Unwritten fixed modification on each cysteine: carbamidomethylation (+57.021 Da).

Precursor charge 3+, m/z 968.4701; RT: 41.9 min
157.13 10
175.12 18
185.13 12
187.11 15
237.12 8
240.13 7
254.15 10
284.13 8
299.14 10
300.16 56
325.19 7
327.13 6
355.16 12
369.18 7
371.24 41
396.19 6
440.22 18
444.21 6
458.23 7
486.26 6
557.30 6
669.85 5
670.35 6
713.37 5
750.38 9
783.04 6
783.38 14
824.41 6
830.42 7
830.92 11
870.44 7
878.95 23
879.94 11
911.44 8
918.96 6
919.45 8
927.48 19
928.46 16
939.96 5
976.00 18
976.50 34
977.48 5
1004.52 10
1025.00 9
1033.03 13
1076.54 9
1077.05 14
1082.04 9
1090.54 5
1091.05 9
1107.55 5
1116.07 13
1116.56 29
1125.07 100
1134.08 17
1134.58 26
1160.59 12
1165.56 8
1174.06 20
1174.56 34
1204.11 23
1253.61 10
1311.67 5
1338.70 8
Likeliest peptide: LADVSAPSGGPPPPHSPYSGPPSRGS[+79.9663]PVR, 75%; alternatively LADVSAPSGGPPPPHSPYSGPPS[+79.9663]RGSPVR, 10%; alternatively LADVSAPSGGPPPPHSPYS[+79.9663]GPPSRGSPVR, 10%
Same sequence; the site is what is uncertain.
Protein match: SRC kinase signaling inhibitor 1 (Srcin1, Q9QWI6) | Residues: 544-572 | Taxon: Mus musculus | Measured neutral mass: 2902.388 Da
Marked peaks for the first candidate:
mz,ion
157.13,a2
175.12,y1
185.13,b2
187.11,VS internal
299.14,PSGG internal
300.16,b3
371.24,y3
396.19,PSGGP internal
486.26,b5
557.30,b6
669.85,y13-H3PO4 2+
670.35,y13-H3PO4 2+ iso1
713.37,y14-H3PO4 2+
830.42,y16-H3PO4 2+
830.92,y16-H3PO4 2+ iso1
878.95,y17-H3PO4 2+
927.48,y18-H3PO4 2+
976.00,y19-H3PO4 2+
976.50,y19-H3PO4 2+ iso1
1004.52,y20-H3PO4 2+
1025.00,y19 2+
1033.03,y21-H3PO4 2+
1076.54,y22-H3PO4 2+
1077.05,y22-H3PO4 2+ iso1
1125.07,y23-H3PO4 2+
1160.59,y24-H3PO4 2+
1165.56,y23-NH3 2+
1174.06,y23 2+
1174.56,b25-H2O 2+
1204.11,y25-H3PO4 2+
1253.61,y26-H3PO4 2+
1338.70,y13-H3PO4

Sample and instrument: The sample material stems from Mus musculus. Conditions of this sample: strain: C57; material: sensorimotor cortex homogenate; treatment: monomeric alpha-synuclein (control); time: 3 months post-injection; extract: phosphopeptide enrichment (PolyMAC). The peptides result from digestion with trypsin. How were the spectra acquired? On Orbitrap Fusion Lumos, using HCD.